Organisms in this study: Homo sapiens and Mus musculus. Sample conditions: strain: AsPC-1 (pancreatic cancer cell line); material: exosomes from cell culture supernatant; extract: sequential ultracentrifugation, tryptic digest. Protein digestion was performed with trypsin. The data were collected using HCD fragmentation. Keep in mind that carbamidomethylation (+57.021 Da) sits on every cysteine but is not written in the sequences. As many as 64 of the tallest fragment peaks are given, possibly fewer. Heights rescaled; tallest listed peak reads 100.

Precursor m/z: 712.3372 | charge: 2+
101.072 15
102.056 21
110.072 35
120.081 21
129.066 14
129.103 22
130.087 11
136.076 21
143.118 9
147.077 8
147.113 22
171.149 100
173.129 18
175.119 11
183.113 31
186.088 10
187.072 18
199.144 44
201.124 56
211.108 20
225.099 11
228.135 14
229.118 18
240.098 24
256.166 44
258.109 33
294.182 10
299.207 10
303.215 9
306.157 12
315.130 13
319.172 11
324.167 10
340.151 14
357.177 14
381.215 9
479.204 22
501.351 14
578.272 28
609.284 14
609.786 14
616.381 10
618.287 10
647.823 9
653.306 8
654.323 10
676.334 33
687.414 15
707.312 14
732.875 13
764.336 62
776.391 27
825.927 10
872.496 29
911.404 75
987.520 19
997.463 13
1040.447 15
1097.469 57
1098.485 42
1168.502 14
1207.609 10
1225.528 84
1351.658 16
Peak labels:
mz,ion
175.119,y1 +R
319.172,y3 +SG
479.204,y4 +C
578.272,y5 +V
707.312,y6 +E
764.336,y7 +G
911.404,y8 +F
1040.447,y9 +E
1097.469,y10 +G
1168.502,y11 +A
1225.528,y12 +G
199.144,b2 +VV
256.166,b3 +G
171.149,a2
101.072,internal GA-CO
129.066,internal GA
186.088,internal GAG
187.072,internal GE
201.124,internal EV-CO
211.108,internal EV-H2O
228.135,internal VGA
229.118,internal EV
240.098,internal AGE-H2O
258.109,internal AGE
315.130,internal GAGE
102.056,Imm-E
120.081,Imm-F
Sequence: VVGAGEFGEVCSGR
Assignment confidence: near certain
PTMs: only the fixed ones; Formula: C59H94N18O21S; Share of listed intensity explained: 59%; Bond coverage: 11 of 13
Likely also present: VSHTVEDCLSFK (2+), giving y1 147.113, y2 294.182, b3 324.167, y3 381.215, y5 654.323, y8 997.463